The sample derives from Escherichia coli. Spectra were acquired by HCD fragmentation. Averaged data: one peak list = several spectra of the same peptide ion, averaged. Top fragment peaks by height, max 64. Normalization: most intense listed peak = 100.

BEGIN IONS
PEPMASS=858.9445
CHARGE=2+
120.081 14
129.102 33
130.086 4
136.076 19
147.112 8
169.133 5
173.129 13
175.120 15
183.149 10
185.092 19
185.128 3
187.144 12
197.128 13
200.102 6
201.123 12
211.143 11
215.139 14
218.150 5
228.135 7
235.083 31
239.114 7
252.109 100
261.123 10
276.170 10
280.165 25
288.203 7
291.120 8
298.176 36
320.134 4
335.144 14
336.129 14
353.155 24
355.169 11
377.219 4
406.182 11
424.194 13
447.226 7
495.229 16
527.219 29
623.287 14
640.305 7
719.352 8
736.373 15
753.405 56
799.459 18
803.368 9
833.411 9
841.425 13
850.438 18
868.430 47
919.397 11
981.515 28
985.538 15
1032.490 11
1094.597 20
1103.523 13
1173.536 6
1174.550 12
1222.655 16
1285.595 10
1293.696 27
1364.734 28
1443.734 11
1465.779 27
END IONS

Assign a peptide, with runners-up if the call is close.
NHTAAQLIN[Deamidated]GFNFLR
Probability: 99%

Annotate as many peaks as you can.
imm. F = 120.081; y1 = 175.120; int AQ = 200.102; b2-NH3 = 235.083; int HT = 239.114; b2 = 252.109; y2 = 288.203; b3-H2O = 335.144; b3-NH3 = 336.129; b3 = 353.155; b4-H2O = 406.182; b4 = 424.194; b5 = 495.229; b6 = 623.287; b7-NH3 = 719.352; b7 = 736.373; y6 = 753.405; precursor-NH3++ = 850.438; y7 = 868.430; y8 = 981.515; y9 = 1094.597; y10 = 1222.655; y11 = 1293.696; y12 = 1364.734; y13 = 1465.779

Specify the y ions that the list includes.
y1, y2, y6, y7, y8, y9, y10, y11, y12 and y13.

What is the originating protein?
HTH-type transcriptional regulatory protein TyrR (tyrR, P07604), residues 122 to 136.

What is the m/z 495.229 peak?
At m/z 495.229: b5, corresponding to the first 5 residues (NHTAA), charge 1+.

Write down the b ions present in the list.
b2, b3, b4, b5, b6 and b7.